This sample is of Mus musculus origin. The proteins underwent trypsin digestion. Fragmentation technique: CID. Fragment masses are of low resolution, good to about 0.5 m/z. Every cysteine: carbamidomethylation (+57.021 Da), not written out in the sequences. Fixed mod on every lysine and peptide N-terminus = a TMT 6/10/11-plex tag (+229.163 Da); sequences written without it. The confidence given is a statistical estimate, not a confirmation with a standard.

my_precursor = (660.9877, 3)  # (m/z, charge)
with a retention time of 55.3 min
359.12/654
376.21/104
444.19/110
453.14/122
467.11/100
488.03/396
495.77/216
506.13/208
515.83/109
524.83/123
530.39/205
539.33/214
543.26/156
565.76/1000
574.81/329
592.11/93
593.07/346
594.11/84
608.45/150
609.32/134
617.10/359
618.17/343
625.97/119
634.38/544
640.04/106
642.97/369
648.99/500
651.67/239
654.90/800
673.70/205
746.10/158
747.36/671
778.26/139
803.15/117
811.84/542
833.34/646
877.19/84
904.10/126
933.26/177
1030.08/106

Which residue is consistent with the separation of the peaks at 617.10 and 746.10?
Here the gap is 129.00, a match for glutamate (E) with its residue mass of 129.04.

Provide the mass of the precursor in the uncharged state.
It comes to 1979.941 Da, via (m/z − 1.00728) × 3.

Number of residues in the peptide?
16 residues.

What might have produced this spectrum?
  YLSPGWGSASEEEPSR (99%)

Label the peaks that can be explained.
- y3, 359.12
- y8^2, 453.14
- y4, 488.03
- b7^2 or y9^2, 495.77
- b2, 506.13
- y10^2, 524.83
- b8^2, 539.33
- b9-18^2, 565.76
- b9^2, 574.81
- b3, 593.07
- b3 isotope, 594.11
- y5, 617.10
- precursor-18^3, 654.90
- b11-18^2, 673.70
- y6, 746.10
- b12^2 or b5, 747.36
- b13^2, 811.84
- y7, 833.34
- y8 or b15^2, 904.10
- b6, 933.26

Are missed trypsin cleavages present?
No.

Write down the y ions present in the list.
y3, y4, y5, y6, y7, y8 and y10.